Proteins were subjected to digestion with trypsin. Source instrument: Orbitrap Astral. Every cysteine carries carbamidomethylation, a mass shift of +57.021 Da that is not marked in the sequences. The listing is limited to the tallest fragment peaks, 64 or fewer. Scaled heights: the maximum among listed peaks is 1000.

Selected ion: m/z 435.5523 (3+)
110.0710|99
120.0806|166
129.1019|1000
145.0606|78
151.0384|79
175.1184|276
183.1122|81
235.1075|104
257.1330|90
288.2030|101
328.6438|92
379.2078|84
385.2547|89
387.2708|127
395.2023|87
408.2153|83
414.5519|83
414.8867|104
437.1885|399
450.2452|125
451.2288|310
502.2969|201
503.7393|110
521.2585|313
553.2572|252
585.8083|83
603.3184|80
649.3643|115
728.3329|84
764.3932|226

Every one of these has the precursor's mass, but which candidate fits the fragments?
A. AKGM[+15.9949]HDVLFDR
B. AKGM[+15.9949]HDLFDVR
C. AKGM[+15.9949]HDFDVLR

C; AKGM[+15.9949]HDFDVLR. Match counts for b and y ions: 6 for A, 6 for B and 9 for C.

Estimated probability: 0.99
Peak identities: imm. H 110.07 | b3-H2O²⁺ 120.08 | y1 175.12 | b2-NH3 183.11 | y2 288.20 | b6²⁺ 328.64 | y3 387.27 | y7²⁺ 451.23 | y4 502.30 | y9-CH4SO²⁺ 521.26 | y9²⁺ 553.26 | y5 649.36 | y6 764.39